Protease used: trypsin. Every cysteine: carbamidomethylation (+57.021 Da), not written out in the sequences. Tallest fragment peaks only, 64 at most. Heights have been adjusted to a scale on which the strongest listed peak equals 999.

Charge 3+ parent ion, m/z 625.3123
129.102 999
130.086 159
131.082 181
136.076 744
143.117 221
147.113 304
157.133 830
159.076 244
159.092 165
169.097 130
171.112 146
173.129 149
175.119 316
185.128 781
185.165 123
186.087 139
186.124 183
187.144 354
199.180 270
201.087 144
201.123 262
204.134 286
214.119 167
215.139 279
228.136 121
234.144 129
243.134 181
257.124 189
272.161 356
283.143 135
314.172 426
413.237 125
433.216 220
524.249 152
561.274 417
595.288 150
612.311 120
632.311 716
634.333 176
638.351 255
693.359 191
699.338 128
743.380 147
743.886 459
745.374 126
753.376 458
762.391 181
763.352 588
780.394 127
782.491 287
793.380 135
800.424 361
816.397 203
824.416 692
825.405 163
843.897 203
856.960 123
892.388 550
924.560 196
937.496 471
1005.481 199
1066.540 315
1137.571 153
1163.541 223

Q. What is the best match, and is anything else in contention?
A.
#1 AANAGGVAVSALEMAQNSGR	near certain, 99%

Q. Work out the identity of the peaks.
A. y1 175.119; internal-AGG 186.087; internal-GGV 214.119; internal-GVA 228.136; b3 257.124; internal-SAL 272.161; internal-ALE 314.172; y4 433.216; b7-NH3 524.249; y5 561.274; b8-NH3 595.288; b8 612.311; y6 632.311; y15^2 745.374; y7 763.352; b10-H2O 780.394; y8 892.388; y9 1005.481; y11 1163.541

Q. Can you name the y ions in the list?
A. y1, y4, y5, y6, y7, y8, y9, y11 and y15.